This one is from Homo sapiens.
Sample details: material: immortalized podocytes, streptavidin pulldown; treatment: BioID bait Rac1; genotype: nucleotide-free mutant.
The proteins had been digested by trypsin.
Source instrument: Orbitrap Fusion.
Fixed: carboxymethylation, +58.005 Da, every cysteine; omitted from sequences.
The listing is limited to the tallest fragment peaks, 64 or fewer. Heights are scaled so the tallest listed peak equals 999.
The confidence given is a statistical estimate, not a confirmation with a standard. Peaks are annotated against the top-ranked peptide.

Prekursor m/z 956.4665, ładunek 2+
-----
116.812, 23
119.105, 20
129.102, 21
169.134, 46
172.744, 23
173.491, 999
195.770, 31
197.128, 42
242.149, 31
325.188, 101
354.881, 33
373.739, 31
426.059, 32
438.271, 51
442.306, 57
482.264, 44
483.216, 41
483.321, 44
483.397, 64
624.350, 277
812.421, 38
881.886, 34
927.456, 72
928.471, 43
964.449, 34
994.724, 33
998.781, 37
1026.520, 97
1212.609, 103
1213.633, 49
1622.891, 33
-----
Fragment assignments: 325.188 [PVQ internal] | 438.271 [PVQL internal] | 624.350 [y6] | 812.421 [y8] | 927.456 [y9] | 1026.520 [y10] | 1212.609 [y11]
Ranked matches:
1. TCPVQLWVDSTPPPGTR (fairly confident)
Elemental formula: C84H130N22O27S | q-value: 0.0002 | Order not shown by the fragments: T1-L6, S10-T11, P12-R17